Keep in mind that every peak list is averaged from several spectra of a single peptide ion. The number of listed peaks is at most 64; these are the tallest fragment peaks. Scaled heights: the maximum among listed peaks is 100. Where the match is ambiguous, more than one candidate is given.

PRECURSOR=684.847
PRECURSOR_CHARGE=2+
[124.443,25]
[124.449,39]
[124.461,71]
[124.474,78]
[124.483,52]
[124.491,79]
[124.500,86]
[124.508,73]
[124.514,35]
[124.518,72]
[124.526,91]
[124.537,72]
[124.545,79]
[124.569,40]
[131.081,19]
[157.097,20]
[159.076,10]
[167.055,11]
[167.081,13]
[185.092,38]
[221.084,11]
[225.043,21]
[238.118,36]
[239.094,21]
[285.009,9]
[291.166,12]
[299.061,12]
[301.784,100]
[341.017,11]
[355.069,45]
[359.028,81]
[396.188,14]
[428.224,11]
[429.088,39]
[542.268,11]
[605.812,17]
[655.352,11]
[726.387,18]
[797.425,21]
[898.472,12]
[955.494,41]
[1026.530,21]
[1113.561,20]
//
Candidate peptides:
1) SAPSAGTAALNHSGK (99%)
Formula: C56H93N19O21 | Monoisotopic mass: 1367.6793 Da | Cleavages seen: 11 of 14 | Protein match: Catecholate siderophore receptor Fiu (fiu, P75780) | Location: 275-289 | Species: Escherichia coli
Explained peaks: 131.081 a2, 159.076 b2, 238.118 b3-18, 291.166 y3, 396.188 b5-18, 428.224 y4, 542.268 y5, 605.812 y13^2, 655.352 y6, 726.387 y7, 797.425 y8, 898.472 y9, 955.494 y10, 1026.530 y11, 1113.561 y12

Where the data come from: Sample: Escherichia coli. Fragmentation | HCD.